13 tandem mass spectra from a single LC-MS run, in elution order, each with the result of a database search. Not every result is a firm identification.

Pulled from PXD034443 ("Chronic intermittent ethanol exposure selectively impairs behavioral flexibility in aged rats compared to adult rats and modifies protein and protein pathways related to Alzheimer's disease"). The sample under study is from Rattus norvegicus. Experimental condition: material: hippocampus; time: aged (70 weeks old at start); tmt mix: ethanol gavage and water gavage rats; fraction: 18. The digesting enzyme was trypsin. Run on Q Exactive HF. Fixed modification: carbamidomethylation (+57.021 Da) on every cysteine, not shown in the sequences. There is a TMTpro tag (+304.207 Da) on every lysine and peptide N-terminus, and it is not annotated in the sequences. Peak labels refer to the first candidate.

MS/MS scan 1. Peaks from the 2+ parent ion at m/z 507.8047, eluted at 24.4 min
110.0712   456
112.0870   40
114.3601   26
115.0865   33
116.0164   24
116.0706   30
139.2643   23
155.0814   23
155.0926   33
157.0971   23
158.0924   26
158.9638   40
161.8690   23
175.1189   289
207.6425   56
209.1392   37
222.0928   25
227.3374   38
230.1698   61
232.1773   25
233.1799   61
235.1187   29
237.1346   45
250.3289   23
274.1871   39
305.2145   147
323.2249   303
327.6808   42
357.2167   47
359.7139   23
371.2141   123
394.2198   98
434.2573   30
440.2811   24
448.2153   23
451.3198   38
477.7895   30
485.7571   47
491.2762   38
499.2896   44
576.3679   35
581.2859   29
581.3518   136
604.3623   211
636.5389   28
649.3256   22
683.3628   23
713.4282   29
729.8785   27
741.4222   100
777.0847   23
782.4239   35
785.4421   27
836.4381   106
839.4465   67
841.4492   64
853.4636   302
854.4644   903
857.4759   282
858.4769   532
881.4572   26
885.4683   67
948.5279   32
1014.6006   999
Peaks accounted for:
1014.6006,precursor+
175.1189,y1+
305.2145,tag ion
741.4222,b5+
499.2896,y5+
112.0870,imm R-NH3
274.1871,y2+
713.4282,a5+
158.0924,y1-NH3+
Candidate: NPPAGVR
Estimated probability: 0.35
Other possibilities: another sequence or form (0.65)

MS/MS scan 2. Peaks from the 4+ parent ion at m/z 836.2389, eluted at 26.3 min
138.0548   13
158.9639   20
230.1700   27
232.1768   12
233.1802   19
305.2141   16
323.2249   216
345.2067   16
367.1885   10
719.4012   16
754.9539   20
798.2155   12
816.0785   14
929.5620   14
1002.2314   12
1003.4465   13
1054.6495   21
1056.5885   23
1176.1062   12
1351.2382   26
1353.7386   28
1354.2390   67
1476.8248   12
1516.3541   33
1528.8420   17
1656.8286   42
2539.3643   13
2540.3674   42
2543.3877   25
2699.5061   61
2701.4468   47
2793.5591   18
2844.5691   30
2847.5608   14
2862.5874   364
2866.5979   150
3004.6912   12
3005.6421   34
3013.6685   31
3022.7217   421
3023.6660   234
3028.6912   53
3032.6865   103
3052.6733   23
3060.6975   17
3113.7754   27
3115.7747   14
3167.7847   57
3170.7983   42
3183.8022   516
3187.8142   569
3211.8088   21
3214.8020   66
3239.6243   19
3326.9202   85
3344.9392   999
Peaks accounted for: no ion series assigned
Candidate: no confident match

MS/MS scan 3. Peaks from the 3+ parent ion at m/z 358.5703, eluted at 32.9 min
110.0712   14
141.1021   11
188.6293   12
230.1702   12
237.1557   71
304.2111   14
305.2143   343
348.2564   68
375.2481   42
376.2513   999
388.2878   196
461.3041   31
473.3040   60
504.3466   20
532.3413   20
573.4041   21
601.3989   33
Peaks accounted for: no ion series assigned
Candidate: unassigned

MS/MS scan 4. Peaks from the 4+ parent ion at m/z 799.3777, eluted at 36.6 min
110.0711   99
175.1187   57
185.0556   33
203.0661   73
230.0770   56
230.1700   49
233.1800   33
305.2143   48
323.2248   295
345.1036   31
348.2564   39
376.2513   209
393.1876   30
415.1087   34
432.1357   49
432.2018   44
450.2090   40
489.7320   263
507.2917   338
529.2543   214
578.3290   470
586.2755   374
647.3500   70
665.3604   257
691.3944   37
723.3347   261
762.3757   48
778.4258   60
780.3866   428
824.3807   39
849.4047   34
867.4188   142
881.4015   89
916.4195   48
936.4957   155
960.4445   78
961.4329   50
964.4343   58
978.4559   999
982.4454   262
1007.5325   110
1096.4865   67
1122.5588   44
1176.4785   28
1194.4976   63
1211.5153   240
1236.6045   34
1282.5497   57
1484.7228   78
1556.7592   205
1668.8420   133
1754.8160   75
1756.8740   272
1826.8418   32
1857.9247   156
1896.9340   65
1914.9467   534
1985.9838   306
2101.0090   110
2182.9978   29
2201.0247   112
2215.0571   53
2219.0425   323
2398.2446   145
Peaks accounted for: no ion series assigned
Candidate: unassigned

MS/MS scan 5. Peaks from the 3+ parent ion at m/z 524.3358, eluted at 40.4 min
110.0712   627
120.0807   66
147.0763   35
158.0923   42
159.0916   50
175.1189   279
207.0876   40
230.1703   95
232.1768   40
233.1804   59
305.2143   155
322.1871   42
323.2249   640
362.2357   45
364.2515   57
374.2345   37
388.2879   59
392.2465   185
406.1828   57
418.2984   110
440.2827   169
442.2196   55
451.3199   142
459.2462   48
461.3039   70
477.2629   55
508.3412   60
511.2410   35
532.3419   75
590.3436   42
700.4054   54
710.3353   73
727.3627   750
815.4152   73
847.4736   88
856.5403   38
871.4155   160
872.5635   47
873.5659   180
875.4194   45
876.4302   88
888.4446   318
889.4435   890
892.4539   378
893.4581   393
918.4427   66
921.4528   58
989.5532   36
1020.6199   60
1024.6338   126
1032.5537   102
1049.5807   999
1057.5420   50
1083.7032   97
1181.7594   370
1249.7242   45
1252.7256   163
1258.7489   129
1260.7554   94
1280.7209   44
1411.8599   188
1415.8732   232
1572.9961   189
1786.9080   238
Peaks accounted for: no ion series assigned
Candidate: no confident match

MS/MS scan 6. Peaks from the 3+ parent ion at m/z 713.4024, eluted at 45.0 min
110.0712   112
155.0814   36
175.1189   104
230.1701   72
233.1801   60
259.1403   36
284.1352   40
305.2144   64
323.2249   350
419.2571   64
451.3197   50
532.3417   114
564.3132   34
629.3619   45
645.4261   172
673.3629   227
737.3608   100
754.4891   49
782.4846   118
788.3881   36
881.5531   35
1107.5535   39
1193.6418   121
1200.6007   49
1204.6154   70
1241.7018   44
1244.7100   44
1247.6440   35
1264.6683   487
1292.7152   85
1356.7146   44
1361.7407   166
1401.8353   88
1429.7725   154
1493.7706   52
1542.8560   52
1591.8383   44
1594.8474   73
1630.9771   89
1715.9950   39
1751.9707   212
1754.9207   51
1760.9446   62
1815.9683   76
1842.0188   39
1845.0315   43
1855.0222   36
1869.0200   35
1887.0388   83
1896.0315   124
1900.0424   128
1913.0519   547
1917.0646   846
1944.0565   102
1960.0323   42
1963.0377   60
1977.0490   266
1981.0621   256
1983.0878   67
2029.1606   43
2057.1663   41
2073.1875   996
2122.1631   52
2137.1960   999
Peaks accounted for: no ion series assigned
Candidate: unidentified

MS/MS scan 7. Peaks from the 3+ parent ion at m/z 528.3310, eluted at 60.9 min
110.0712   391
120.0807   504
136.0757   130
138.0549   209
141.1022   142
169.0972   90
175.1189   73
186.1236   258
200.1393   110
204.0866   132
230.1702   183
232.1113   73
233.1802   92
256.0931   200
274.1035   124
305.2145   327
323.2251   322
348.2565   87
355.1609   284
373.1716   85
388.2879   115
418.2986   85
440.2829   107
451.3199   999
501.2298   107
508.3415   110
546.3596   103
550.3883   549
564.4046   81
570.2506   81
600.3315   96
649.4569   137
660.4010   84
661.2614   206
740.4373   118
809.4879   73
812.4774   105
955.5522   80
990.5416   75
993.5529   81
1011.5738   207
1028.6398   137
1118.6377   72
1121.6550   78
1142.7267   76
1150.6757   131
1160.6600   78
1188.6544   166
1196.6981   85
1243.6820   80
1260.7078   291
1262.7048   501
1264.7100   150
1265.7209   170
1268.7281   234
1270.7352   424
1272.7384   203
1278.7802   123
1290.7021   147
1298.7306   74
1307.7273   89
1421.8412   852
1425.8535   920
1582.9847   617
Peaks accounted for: no ion series assigned
Candidate: none found

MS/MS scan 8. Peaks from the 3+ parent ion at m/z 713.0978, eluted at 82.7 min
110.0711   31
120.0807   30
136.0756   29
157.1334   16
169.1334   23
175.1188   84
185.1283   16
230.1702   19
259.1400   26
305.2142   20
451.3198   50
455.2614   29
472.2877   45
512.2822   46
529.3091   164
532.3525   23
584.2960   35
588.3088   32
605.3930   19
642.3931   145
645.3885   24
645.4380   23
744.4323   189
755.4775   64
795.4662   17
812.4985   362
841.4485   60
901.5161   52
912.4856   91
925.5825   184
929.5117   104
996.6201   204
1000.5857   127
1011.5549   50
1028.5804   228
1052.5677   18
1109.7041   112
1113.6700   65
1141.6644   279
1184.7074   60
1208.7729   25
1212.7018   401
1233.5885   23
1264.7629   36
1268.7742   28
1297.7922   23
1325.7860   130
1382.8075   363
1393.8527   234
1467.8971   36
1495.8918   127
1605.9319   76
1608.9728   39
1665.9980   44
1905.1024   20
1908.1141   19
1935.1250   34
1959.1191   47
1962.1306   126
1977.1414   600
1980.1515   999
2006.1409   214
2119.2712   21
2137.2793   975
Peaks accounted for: no ion series assigned
Candidate: unassigned

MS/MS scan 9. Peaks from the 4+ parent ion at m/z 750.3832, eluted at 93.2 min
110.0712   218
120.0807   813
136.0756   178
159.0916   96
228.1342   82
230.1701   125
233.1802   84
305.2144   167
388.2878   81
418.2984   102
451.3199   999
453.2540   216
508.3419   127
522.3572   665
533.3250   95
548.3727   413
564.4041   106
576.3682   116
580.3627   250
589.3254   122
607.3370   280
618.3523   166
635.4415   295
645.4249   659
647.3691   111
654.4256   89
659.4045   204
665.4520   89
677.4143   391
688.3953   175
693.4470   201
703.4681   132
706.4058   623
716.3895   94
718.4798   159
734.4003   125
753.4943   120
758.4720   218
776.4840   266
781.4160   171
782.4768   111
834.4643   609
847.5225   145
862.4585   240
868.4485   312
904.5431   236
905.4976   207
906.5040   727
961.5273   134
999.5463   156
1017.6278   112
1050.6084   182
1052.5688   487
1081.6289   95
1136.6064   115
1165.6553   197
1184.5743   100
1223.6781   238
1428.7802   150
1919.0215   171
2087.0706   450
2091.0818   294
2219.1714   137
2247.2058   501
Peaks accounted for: no ion series assigned
Candidate: no confident match
Seems to contain ions of: SALTVQFVTGTFIEK, 3+, precursor 750.44. Ions: y1+ 451.3199, b3+ 576.3682, y2+ 580.3627, b4+ 677.4143, y3+ 693.4470, b5+ 776.4840, b6+ 904.5431

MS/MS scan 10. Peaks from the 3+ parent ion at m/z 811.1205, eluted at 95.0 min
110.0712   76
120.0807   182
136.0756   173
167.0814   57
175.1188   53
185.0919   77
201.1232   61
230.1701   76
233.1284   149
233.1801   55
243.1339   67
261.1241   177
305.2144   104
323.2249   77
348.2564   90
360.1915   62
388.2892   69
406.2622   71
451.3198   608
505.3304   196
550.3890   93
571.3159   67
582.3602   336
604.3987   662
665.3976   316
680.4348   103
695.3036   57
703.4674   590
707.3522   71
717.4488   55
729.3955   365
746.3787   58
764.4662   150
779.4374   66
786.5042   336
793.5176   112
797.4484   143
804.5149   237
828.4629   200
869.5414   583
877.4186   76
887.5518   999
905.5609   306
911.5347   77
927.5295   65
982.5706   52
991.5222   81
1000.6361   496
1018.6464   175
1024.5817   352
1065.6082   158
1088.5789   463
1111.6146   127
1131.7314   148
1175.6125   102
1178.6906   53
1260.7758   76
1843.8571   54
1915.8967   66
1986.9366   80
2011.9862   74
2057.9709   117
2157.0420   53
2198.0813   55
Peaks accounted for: no ion series assigned
Candidate: unidentified

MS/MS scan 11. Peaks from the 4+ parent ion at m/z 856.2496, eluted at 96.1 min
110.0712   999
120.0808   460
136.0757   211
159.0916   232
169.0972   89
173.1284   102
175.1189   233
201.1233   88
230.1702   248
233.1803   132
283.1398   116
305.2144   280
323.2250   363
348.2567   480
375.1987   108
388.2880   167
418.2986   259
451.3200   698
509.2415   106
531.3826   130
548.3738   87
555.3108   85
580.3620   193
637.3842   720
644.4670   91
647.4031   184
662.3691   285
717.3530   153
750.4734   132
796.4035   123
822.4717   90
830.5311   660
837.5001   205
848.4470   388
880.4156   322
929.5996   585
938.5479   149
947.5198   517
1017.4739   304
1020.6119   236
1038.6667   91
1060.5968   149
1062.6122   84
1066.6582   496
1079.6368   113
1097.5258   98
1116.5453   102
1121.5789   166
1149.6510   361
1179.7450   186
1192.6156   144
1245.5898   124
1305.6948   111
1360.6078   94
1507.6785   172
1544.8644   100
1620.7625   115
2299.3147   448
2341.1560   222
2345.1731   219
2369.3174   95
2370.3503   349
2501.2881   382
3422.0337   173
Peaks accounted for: no ion series assigned
Candidate: no reliable match

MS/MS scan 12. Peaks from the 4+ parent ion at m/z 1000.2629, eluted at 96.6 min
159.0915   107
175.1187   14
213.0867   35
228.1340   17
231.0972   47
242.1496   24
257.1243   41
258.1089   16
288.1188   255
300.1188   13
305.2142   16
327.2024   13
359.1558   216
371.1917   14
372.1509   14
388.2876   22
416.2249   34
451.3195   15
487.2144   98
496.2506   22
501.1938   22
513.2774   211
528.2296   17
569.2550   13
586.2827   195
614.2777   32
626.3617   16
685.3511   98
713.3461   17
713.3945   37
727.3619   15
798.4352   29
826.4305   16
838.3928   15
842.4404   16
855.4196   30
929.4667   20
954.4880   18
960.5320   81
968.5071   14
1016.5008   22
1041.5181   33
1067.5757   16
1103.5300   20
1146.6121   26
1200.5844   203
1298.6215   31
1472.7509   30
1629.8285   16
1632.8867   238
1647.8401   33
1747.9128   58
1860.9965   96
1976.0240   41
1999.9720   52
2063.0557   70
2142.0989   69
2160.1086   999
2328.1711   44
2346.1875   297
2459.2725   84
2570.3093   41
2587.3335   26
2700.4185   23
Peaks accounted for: no ion series assigned
Candidate: unidentified

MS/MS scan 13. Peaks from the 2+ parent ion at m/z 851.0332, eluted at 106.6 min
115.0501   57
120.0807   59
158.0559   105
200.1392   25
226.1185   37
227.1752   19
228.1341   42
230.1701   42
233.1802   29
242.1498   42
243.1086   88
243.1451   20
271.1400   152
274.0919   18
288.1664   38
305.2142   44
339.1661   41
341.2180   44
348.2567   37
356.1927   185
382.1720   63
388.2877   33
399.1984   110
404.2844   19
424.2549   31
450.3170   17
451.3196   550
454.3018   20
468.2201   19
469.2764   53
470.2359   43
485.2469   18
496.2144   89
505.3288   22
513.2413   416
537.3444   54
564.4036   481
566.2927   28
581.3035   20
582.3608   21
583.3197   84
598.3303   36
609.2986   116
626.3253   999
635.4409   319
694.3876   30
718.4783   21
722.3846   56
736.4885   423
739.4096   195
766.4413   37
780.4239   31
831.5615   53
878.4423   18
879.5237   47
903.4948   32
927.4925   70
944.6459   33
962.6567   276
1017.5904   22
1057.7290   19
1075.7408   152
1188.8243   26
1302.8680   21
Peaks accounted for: no ion series assigned
Candidate: not identified